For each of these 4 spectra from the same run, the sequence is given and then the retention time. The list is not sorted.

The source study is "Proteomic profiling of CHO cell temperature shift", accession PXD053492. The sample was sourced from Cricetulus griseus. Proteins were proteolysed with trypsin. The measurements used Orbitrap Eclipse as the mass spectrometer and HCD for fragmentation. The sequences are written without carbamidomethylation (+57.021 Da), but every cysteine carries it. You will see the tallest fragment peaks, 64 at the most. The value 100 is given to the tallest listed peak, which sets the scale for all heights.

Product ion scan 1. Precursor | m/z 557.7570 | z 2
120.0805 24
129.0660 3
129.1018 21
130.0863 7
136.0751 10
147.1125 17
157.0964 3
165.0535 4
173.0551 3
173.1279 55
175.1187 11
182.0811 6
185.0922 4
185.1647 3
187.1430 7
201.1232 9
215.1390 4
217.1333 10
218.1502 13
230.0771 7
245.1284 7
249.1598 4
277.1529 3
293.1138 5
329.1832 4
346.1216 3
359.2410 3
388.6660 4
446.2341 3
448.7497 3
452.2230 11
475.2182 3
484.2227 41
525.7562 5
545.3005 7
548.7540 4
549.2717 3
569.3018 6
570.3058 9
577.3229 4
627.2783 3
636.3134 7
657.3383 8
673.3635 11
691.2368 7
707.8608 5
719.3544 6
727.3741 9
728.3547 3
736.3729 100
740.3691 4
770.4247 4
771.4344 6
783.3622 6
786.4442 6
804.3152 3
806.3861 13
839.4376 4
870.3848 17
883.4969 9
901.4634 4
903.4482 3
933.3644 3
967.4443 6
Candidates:
#1 FPSM(ox)STTEAK	0.99
Marked peaks: 147.1125 (y1+) | 218.1502 (y2+) | 636.3134 (y6+) | 783.3622 (y7+) | 870.3848 (y8+) | 967.4443 (y9+) | 484.2227 (y9++) | 245.1284 (b2+) | 129.1018 (y1-H2O+) | 130.0863 (y1-NH3+) | 201.1232 (y2-NH3+) | 329.1832 (y3-H2O+) | 719.3544 (y7-CH4SO+) | 806.3861 (y8-CH4SO+) | 452.2230 (y9-CH4SO++) | 475.2182 (y9-H2O++) | 217.1333 (a2+) | 525.7562 (precursor-CH4SO++) | 548.7540 (precursor-H2O++) | 120.0805 (imm(F))
Probable co-eluting peptide: SIGTCNRPLGAGEALR, charge 3, m/z 557.96; its peaks: 175.1187 (y1+) | 359.2410 (y3+) | 545.3005 (y5+) | 673.3635 (y7+) | 786.4442 (y8+) | 883.4969 (y9+)
tR = 48.5 min

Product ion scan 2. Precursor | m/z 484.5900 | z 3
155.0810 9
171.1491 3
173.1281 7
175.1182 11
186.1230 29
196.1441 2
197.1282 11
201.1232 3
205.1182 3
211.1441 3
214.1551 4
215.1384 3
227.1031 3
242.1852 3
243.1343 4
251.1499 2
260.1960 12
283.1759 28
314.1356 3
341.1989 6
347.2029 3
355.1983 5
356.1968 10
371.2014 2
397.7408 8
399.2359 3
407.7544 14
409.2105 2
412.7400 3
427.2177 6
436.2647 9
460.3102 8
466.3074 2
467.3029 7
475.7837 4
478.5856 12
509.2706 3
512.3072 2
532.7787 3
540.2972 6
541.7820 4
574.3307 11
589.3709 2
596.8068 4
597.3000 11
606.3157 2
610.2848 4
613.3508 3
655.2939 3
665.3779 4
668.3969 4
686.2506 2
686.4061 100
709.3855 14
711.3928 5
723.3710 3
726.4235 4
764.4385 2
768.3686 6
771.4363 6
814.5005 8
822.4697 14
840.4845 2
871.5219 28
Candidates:
#1 QLQEEIHNITAR	0.99
Marked peaks: 175.1182 (y1+) | 347.2029 (y3+) | 574.3307 (y5+) | 711.3928 (y6+) | 356.1968 (y6++) | 412.7400 (y7++) | 541.7820 (y9++) | 532.7787 (y9-H2O++) | 596.8068 (y10-H2O++) | 597.3000 (y10-NH3++) | 610.2848 (b5-H2O+) | 723.3710 (b6-H2O+) | 214.1551 (a2+) | 478.5856 (precursor-H2O+++)
tR = 54.0 min

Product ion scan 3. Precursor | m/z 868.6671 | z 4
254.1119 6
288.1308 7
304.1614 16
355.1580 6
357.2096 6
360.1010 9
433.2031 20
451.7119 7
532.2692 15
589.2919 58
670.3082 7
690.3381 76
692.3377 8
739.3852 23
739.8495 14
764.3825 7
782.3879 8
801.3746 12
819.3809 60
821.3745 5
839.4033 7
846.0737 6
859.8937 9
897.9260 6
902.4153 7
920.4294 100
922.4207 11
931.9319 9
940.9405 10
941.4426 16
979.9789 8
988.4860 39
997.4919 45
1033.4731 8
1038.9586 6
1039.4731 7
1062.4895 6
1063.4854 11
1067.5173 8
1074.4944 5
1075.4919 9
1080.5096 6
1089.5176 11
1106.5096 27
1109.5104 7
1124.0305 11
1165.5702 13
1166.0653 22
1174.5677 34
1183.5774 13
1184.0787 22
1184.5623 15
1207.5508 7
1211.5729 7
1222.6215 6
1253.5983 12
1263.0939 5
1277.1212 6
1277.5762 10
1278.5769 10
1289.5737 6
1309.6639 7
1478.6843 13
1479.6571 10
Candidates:
#1 EVKPGAAELGDSGLASSSHSLPSSTWTETGVEER	0.99
Marked peaks: 304.1614 (y2+) | 433.2031 (y3+) | 532.2692 (y4+) | 589.2919 (y5+) | 690.3381 (y6+) | 819.3809 (y7+) | 920.4294 (y8+) | 1106.5096 (y9+) | 1207.5508 (y10+) | 1478.6843 (y13+) | 739.8495 (y13++) | 1038.9586 (y19++) | 1074.4944 (y20++) | 357.2096 (b3+) | 1067.5173 (b11+) | 1211.5729 (b13+) | 940.9405 (b20++) | 997.4919 (b21++) | 1089.5176 (b23++) | 1183.5774 (b25++) | 801.3746 (y7-H2O+) | 902.4153 (y8-H2O+) | 451.7119 (y8-H2O++) | 1277.5762 (y11-NH3+) | 764.3825 (b8-H2O+) | 931.9319 (b20-H2O++) | 988.4860 (b21-H2O++) | 1124.0305 (b24-H2O++) | 1174.5677 (b25-H2O++) | 288.1308 (internal TW) | 941.4426 (b20++ isotope) | 1184.0787 (b25++ isotope) | 1278.5769 (y11-NH3+ isotope)
tR = 78.7 min

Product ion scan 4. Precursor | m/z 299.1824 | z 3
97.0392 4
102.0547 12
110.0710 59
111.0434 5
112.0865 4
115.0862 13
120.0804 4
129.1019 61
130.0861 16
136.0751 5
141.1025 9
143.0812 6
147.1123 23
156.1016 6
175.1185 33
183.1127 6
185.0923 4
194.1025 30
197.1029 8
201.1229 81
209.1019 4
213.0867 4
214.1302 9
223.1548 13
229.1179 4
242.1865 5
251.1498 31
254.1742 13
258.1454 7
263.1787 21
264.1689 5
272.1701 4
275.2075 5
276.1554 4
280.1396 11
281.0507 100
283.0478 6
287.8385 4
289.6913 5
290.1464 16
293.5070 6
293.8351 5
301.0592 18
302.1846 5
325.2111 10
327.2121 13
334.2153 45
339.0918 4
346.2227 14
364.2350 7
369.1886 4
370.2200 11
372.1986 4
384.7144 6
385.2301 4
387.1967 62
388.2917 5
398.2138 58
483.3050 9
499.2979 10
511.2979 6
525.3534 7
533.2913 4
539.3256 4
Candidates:
#1 DIAAHIKK	0.98
Marked peaks: 147.1123 (y1+) | 275.2075 (y2+) | 388.2917 (y3+) | 525.3534 (y4+) | 263.1787 (y4++) | 334.2153 (y6++) | 229.1179 (b2+) | 129.1019 (y1-H2O+) | 130.0861 (y1-NH3+) | 201.1229 (a2+) | 293.5070 (precursor-NH3+++) | 280.1396 (internal AAH) | 110.0710 (imm(H))
tR = 15.5 min